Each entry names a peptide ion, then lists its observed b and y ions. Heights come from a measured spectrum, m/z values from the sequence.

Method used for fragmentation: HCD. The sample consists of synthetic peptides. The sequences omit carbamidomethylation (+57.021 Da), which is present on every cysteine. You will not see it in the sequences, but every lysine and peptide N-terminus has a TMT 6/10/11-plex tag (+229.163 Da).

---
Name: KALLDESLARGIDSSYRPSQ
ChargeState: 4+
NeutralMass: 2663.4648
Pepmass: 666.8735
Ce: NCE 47
data:
- mz: 147.076
  intensity: 3300
  ion: "y1"
- mz: 234.108
  intensity: 3401
  ion: "y2"
- mz: 294.218
  intensity: 4899
  ion: "b1++"
- mz: 329.736
  intensity: 3798
  ion: "b2++"
- mz: 331.161
  intensity: 3701
  ion: "y3"
- mz: 386.278
  intensity: 3999
  ion: "b3++"
- mz: 442.820
  intensity: 1600
  ion: "b4++"
- mz: 487.262
  intensity: 500
  ion: "y4"
- mz: 500.334
  intensity: 9999
  ion: "b5++"
- mz: 538.331
  intensity: 300
  ion: "b11+++"
- mz: 564.855
  intensity: 4199
  ion: "b6++"
- mz: 587.428
  intensity: 2400
  ion: "b1"
- mz: 608.371
  intensity: 3501
  ion: "b7++"
- mz: 614.368
  intensity: 1100
  ion: "b13+++"
- mz: 643.379
  intensity: 300
  ion: "b14+++"
- mz: 650.326
  intensity: 600
  ion: "y5"
- mz: 658.465
  intensity: 800
  ion: "b2"
- mz: 664.913
  intensity: 900
  ion: "b8++"
- mz: 737.358
  intensity: 700
  ion: "y6"
- mz: 824.390
  intensity: 3701
  ion: "y7"
- mz: 833.413
  intensity: 400
  ion: "y15++"
- mz: 921.048
  intensity: 300
  ion: "b13++"
- mz: 939.417
  intensity: 1200
  ion: "y8"
- mz: 999.660
  intensity: 400
  ion: "b5"
- mz: 1052.501
  intensity: 400
  ion: "y9"
- mz: 1109.522
  intensity: 1300
  ion: "y10"

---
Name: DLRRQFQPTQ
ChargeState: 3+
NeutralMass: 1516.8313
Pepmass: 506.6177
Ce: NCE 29
data:
- mz: 147.076
  intensity: 1999
  ion: "y1"
- mz: 248.124
  intensity: 400
  ion: "y2"
- mz: 307.695
  intensity: 100
  ion: "b3++"
- mz: 345.197
  intensity: 7699
  ion: "b1"
- mz: 385.745
  intensity: 200
  ion: "b4++"
- mz: 449.775
  intensity: 300
  ion: "b5++"
- mz: 523.309
  intensity: 1600
  ion: "b6++"
- mz: 587.338
  intensity: 9999
  ion: "b7++"
- mz: 686.388
  intensity: 500
  ion: "b9++"

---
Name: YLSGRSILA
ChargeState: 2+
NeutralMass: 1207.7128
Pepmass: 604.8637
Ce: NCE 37
data:
- mz: 203.139
  intensity: 6967
  ion: "y2"
- mz: 393.234
  intensity: 9999
  ion: "b1"
- mz: 403.740
  intensity: 9696
  ion: "b5++"
- mz: 447.256
  intensity: 7421
  ion: "b6++"
- mz: 503.798
  intensity: 8334
  ion: "b7++"
- mz: 506.318
  intensity: 6816
  ion: "b2"
- mz: 559.356
  intensity: 454
  ion: "y5"
- mz: 560.340
  intensity: 8334
  ion: "b8++"
- mz: 593.350
  intensity: 5000
  ion: "b3"
- mz: 616.378
  intensity: 2273
  ion: "y6"
- mz: 650.371
  intensity: 3181
  ion: "b4"
- mz: 703.410
  intensity: 5000
  ion: "y7"
- mz: 806.472
  intensity: 454
  ion: "b5"
- mz: 816.494
  intensity: 8031
  ion: "y8"
- mz: 1006.588
  intensity: 454
  ion: "b7"

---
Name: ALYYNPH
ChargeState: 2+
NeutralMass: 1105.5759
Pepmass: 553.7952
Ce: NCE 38
data:
- mz: 156.077
  intensity: 6498
  ion: "y1"
- mz: 253.130
  intensity: 5497
  ion: "y2"
- mz: 301.207
  intensity: 3701
  ion: "b1"
- mz: 367.172
  intensity: 200
  ion: "y3"
- mz: 414.291
  intensity: 6000
  ion: "b2"
- mz: 577.355
  intensity: 9999
  ion: "b3"
- mz: 740.418
  intensity: 5000
  ion: "b4"
- mz: 854.461
  intensity: 4199
  ion: "b5"

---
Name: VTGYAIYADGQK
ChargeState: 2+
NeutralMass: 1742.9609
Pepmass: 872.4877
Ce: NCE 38
data:
- mz: 329.239
  intensity: 9101
  ion: "b1"
- mz: 376.276
  intensity: 4199
  ion: "y1"
- mz: 430.286
  intensity: 2099
  ion: "b2"
- mz: 487.308
  intensity: 3300
  ion: "b3"
- mz: 504.334
  intensity: 800
  ion: "y2"
- mz: 561.356
  intensity: 9999
  ion: "y3"
- mz: 650.371
  intensity: 4599
  ion: "b4"
- mz: 676.383
  intensity: 2099
  ion: "y4"
- mz: 721.408
  intensity: 6098
  ion: "b5"
- mz: 747.420
  intensity: 2199
  ion: "y5"
- mz: 834.492
  intensity: 3899
  ion: "b6"
- mz: 910.483
  intensity: 3300
  ion: "y6"
- mz: 997.556
  intensity: 1400
  ion: "b7"
- mz: 1023.567
  intensity: 1000
  ion: "y7"
- mz: 1068.593
  intensity: 800
  ion: "b8"
- mz: 1094.604
  intensity: 1200
  ion: "y8"
- mz: 1183.620
  intensity: 2300
  ion: "b9"
- mz: 1240.641
  intensity: 200
  ion: "b10"
- mz: 1257.668
  intensity: 400
  ion: "y9"
- mz: 1314.689
  intensity: 600
  ion: "y10"
- mz: 1415.737
  intensity: 1400
  ion: "y11"

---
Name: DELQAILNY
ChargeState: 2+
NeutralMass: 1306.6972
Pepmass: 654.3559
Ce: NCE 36
data:
- mz: 182.081
  intensity: 300
  ion: "y1"
- mz: 296.124
  intensity: 700
  ion: "y2"
- mz: 345.197
  intensity: 300
  ion: "b1"
- mz: 474.240
  intensity: 1400
  ion: "b2"
- mz: 587.324
  intensity: 2400
  ion: "b3"
- mz: 715.382
  intensity: 5400
  ion: "b4"
- mz: 786.419
  intensity: 9999
  ion: "b5"
- mz: 899.504
  intensity: 3401
  ion: "b6"
- mz: 1012.588
  intensity: 500
  ion: "b7"

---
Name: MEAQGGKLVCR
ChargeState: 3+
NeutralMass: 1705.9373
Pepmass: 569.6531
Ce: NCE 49
data:
- mz: 175.119
  intensity: 9999
  ion: "y1"
- mz: 335.150
  intensity: 2300
  ion: "y2"
- mz: 361.211
  intensity: 4699
  ion: "b1"
- mz: 434.218
  intensity: 1500
  ion: "y3"
- mz: 490.253
  intensity: 8900
  ion: "b2"
- mz: 509.805
  intensity: 400
  ion: "y7++"
- mz: 547.302
  intensity: 1500
  ion: "y4"
- mz: 561.290
  intensity: 4499
  ion: "b3"
- mz: 580.829
  intensity: 4699
  ion: "b7++"
- mz: 609.353
  intensity: 600
  ion: "y9++"
- mz: 637.371
  intensity: 800
  ion: "b8++"
- mz: 689.349
  intensity: 1600
  ion: "b4"
- mz: 746.370
  intensity: 600
  ion: "b5"
- mz: 803.392
  intensity: 2400
  ion: "b6"
- mz: 1018.603
  intensity: 900
  ion: "y7"

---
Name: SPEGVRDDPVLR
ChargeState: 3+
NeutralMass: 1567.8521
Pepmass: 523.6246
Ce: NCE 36
data:
- mz: 175.119
  intensity: 1899
  ion: "y1"
- mz: 242.666
  intensity: 100
  ion: "y4++"
- mz: 288.203
  intensity: 200
  ion: "y2"
- mz: 317.202
  intensity: 700
  ion: "b1"
- mz: 428.248
  intensity: 300
  ion: "b6++"
- mz: 484.324
  intensity: 6498
  ion: "y4"
- mz: 485.761
  intensity: 800
  ion: "b7++"
- mz: 513.788
  intensity: 1400
  ion: "y9++"
- mz: 543.275
  intensity: 9999
  ion: "b8++"
- mz: 591.801
  intensity: 600
  ion: "b9++"
- mz: 599.351
  intensity: 400
  ion: "y5"
- mz: 600.319
  intensity: 1100
  ion: "b4"
- mz: 626.836
  intensity: 400
  ion: "y11++"
- mz: 641.335
  intensity: 1600
  ion: "b10++"
- mz: 697.878
  intensity: 900
  ion: "b11++"
- mz: 699.387
  intensity: 400
  ion: "b5"
- mz: 714.378
  intensity: 400
  ion: "y6"

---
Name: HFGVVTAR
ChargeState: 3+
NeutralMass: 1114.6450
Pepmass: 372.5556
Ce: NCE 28
data:
- mz: 175.119
  intensity: 1999
  ion: "y1"
- mz: 184.118
  intensity: 1000
  ion: "b1++"
- mz: 223.640
  intensity: 400
  ion: "y4++"
- mz: 246.156
  intensity: 1000
  ion: "y2"
- mz: 257.652
  intensity: 1500
  ion: "b2++"
- mz: 286.163
  intensity: 7597
  ion: "b3++"
- mz: 335.697
  intensity: 1300
  ion: "b4++"
- mz: 347.204
  intensity: 7699
  ion: "y3"
- mz: 367.229
  intensity: 9999
  ion: "b1"
- mz: 385.232
  intensity: 100
  ion: "b5++"
- mz: 435.755
  intensity: 100
  ion: "b6++"
- mz: 446.272
  intensity: 9999
  ion: "y4"
- mz: 514.298
  intensity: 900
  ion: "b2"
- mz: 545.341
  intensity: 2199
  ion: "y5"
- mz: 571.319
  intensity: 5800
  ion: "b3"
- mz: 602.362
  intensity: 3899
  ion: "y6"
- mz: 670.387
  intensity: 2199
  ion: "b4"
- mz: 749.430
  intensity: 300
  ion: "y7"

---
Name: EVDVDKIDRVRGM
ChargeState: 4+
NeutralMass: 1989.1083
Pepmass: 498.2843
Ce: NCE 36
data:
- mz: 150.058
  intensity: 400
  ion: "y1"
- mz: 207.080
  intensity: 100
  ion: "y2"
- mz: 309.679
  intensity: 3200
  ion: "y5++"
- mz: 359.213
  intensity: 1500
  ion: "b1"
- mz: 363.181
  intensity: 200
  ion: "y3"
- mz: 367.192
  intensity: 300
  ion: "y6++"
- mz: 401.911
  intensity: 8500
  ion: "y8+++"
- mz: 423.734
  intensity: 200
  ion: "y7++"
- mz: 440.254
  intensity: 400
  ion: "y9+++"
- mz: 458.281
  intensity: 2700
  ion: "b2"
- mz: 462.249
  intensity: 600
  ion: "y4"
- mz: 473.276
  intensity: 9999
  ion: "y10+++"
- mz: 510.296
  intensity: 400
  ion: "b9+++"
- mz: 543.319
  intensity: 200
  ion: "b10+++"
- mz: 544.642
  intensity: 600
  ion: "y12+++"
- mz: 572.834
  intensity: 2300
  ion: "b6++"
- mz: 573.308
  intensity: 8598
  ion: "b3"
- mz: 595.353
  intensity: 300
  ion: "b11+++"
- mz: 614.360
  intensity: 500
  ion: "b12+++"
- mz: 618.350
  intensity: 400
  ion: "y5"
- mz: 629.376
  intensity: 200
  ion: "b7++"
- mz: 659.877
  intensity: 200
  ion: "y9++"
- mz: 672.377
  intensity: 700
  ion: "b4"
- mz: 686.890
  intensity: 1800
  ion: "b8++"
- mz: 709.411
  intensity: 200
  ion: "y10++"
- mz: 766.924
  intensity: 200
  ion: "y11++"
- mz: 787.404
  intensity: 3100
  ion: "b5"
- mz: 816.459
  intensity: 300
  ion: "y12++"

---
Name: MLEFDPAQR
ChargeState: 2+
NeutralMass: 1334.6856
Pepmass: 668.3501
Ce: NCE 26
data:
- mz: 175.119
  intensity: 500
  ion: "y1"
- mz: 361.211
  intensity: 500
  ion: "b1"
- mz: 471.267
  intensity: 9999
  ion: "y4"
- mz: 474.295
  intensity: 300
  ion: "b2"
- mz: 603.337
  intensity: 500
  ion: "b3"
- mz: 733.363
  intensity: 200
  ion: "y6"
- mz: 750.406
  intensity: 200
  ion: "b4"
- mz: 862.405
  intensity: 100
  ion: "y7"
- mz: 865.433
  intensity: 8500
  ion: "b5"
- mz: 975.489
  intensity: 300
  ion: "y8"
- mz: 1033.523
  intensity: 200
  ion: "b7"
- mz: 1161.581
  intensity: 200
  ion: "b8"